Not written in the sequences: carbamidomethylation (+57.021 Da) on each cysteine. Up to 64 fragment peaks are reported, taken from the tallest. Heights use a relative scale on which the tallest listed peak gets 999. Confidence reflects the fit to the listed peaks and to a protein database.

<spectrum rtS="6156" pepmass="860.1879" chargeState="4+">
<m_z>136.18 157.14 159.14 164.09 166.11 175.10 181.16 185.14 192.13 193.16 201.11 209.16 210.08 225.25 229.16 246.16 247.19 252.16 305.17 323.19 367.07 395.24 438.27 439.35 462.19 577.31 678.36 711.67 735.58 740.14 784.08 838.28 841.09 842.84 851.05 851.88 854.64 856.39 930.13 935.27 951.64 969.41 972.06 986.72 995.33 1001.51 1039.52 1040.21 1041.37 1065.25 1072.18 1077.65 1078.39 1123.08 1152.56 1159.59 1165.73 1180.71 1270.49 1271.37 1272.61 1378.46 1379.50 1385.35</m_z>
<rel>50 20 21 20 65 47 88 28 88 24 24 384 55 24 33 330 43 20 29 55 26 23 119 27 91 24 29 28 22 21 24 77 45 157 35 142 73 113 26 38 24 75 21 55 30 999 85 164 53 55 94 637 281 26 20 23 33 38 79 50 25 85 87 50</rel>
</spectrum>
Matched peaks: y1 = 175.10; y2 = 246.16; y4 = 462.19; y5 = 577.31; y7²⁺ = 395.24; y15²⁺ = 851.05; y28³⁺ = 1039.52; y29³⁺ = 1077.65; b2 = 209.16; b3 = 323.19; b4 = 438.27; y1-H2O = 157.14; y2-NH3 = 229.16; b2-NH3 = 192.13; b3-H2O = 305.17; b12-NH3 = 1159.59; a2 or y3²⁺ = 181.16; b4 isotope = 439.35
Possible sequences: {"AHNDPTLEALGGERFETIRGELLEVLDTDAR": "almost certain"}
PTMs: none | Molecular formula: C147H237N43O52 | Theoretical neutral mass: 3436.7223 Da | Precursor mass error: +0.1 ppm | Matched intensity: 38% | Bonds covered: 9 of 30 | Taxon: Mycolicibacterium smegmatis | Precursor neutral mass: 3436.722 Da | Order taken from the database: A1-H2, P5-E16, T17-E24, V25-L26, T28-D29

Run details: Derived from Mycolicibacterium smegmatis. Conditions of this sample: material: whole cells; medium: Middlebrook 7H9; time: mid-exponential phase (OD600 0.8); genotype: wild type. The proteins were cleaved with trypsin. Run on Orbitrap Fusion. The fragment scans are low resolution (about ±0.5 m/z).